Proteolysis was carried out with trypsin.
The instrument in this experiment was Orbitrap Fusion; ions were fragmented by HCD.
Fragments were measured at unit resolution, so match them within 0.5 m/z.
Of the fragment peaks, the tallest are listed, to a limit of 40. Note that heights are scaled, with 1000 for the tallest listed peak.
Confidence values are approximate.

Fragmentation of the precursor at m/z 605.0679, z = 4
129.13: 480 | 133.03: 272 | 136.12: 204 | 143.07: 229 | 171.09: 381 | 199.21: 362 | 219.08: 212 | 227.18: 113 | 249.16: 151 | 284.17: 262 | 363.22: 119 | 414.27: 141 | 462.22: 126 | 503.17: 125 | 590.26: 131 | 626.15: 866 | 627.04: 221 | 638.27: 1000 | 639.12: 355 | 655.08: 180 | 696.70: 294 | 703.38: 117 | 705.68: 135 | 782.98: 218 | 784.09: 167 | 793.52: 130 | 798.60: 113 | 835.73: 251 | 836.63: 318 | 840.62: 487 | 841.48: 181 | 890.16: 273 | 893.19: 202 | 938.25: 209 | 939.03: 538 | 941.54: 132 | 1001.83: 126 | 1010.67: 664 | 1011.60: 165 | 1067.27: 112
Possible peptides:
* VALIGSPVDLTYRYDHLGDSPK at M+1, 40%
Measured neutral mass: 2416.242 Da (M+1 peak)
Matched peaks:
638.27: b7
626.15: y16^3
1010.67: y18^2
840.62: y14^2
129.13: y1-H2O
171.09: b2
199.21: b4^2
639.12: b7 13C
890.16: y15^2
284.17: b3
143.07: a2
782.98: y13^2
938.25: y16^2
136.12: imm(Y)
655.08: y17^3
503.17: y5
227.18: y2-NH3
1067.27: y19^2